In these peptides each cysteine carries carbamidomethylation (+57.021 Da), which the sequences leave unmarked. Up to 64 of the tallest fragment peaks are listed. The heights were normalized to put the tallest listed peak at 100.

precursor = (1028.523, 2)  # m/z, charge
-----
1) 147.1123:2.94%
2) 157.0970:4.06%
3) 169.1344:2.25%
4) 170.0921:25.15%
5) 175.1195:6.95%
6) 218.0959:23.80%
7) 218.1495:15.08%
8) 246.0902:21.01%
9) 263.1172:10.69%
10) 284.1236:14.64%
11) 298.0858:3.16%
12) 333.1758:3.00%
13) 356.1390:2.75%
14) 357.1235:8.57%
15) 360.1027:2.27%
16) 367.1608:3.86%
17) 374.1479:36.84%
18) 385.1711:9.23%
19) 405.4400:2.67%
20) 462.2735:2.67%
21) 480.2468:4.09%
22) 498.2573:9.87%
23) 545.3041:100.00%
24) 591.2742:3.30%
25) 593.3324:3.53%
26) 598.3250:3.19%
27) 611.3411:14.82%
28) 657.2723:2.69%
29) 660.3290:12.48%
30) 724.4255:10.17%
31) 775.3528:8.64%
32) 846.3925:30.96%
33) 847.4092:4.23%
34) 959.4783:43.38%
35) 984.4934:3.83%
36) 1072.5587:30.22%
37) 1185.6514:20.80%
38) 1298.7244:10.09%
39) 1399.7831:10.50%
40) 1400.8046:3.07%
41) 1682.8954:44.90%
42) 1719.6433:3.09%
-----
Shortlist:
1. NMQPGETLLIIADDPATTR (99%)
Elemental formula: C87H146N24O31S; Matched intensity: 82%; Bonds covered: 12 of 18; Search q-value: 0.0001; Protein match: Sulfur carrier protein TusA (tusA, P0A892); Residues: 32-50; Precursor neutral mass: 2055.031 Da; Order not fixed by the main ion series: N1-M2, P4-E6, P15-T18
Peak labels:
- 545.3041: y5
- 1682.8954: y16
- 959.4783: y9
- 374.1479: b3
- 846.3925: y8
- 1072.5587: y10
- 218.0959: a2
- 246.0902: b2
- 1185.6514: y11
- 611.3411: int. PGETLL
- 284.1236: int. PGE
- 660.3290: y6
- 1399.7831: y13
- 1298.7244: y12
- 498.2573: int. PGETL
- 385.1711: int. PGET
- 775.3528: y7
- 357.1235: b3-17
- 175.1195: y1
- 480.2468: y9^2
- 984.4934: b9
- 593.3324: y11^2
- 356.1390: b3-18
- 657.2723: b6

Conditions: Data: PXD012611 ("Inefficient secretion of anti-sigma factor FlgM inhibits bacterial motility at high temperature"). The specimen is from Escherichia coli. The study compares the proteome and transcriptome of Escherichia coli grown at 37°C and at febrile 42°C to explain why motility drops at high temperature. Proteomes were measured by data-independent acquisition, with a project-specific spectral library built from a pooled peptide sample split into high-pH fractions. Sample details: run type: fraction series; material: cells; pool: peptides of all growth temperatures (37°C and 42°C); extract: high pH reversed-phase peptide fraction. Enzyme: trypsin. The measurements were made on Q Exactive.